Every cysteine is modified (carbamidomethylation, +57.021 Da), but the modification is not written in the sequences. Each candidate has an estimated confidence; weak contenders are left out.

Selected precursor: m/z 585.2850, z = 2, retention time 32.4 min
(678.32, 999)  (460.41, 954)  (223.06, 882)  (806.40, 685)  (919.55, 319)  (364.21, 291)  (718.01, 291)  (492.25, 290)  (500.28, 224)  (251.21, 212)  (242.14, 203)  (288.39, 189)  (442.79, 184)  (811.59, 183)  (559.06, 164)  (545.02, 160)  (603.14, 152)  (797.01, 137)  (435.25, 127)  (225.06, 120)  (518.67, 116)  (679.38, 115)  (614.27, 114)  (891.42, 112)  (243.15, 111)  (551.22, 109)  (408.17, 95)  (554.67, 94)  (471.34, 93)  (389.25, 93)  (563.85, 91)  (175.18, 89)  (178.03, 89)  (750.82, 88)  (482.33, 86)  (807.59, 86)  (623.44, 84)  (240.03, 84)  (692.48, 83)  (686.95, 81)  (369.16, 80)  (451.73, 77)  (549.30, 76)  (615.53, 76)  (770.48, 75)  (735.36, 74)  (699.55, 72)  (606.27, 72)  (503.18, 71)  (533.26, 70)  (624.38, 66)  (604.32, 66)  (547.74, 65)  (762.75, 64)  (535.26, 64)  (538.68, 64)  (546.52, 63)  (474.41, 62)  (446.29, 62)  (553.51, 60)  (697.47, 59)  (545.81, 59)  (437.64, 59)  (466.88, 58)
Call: SYLQNEM(ox)IR
Match confidence: high, 99%
Other possibilities: none close
Formula: C49H80N14O17S | Theoretical neutral mass: 1168.5547 Da | Matched intensity: 50% | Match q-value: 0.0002 | Precursor neutral mass: 1168.555 Da
Fragment ions:
  175.18 y1
  223.06 a2
  251.21 b2
  364.21 b3
  435.25 y3
  460.41 y7^2
  492.25 b4
  606.27 b5
  678.32 y5
  679.38 y5+i
  735.36 b6
  806.40 y6
  807.59 y6+i
  919.55 y7

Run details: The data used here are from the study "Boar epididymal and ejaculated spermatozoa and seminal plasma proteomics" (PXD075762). Origin (species): Sus scrofa domesticus. The study characterises the proteomes of boar epididymal spermatozoa, ejaculated spermatozoa and seminal plasma to identify seminal plasma proteins bound to ejaculated sperm. Pooled samples from several boars were separated by SDS-PAGE into 20 gel bands each, and each band was analysed by nanoLC-MS/MS, in technical triplicate for the sperm samples. Conditions of this sample: strain: Pietrain; material: epididymal spermatozoa; health: mature fertile; fraction: gel band 15; extract: SDS extraction, SDS-PAGE in-gel tryptic digest. Proteins were proteolysed with trypsin. Tandem mass spectra were obtained on LTQ Orbitrap Velos by means of CID fragmentation. Fragment tolerance: 0.5 m/z.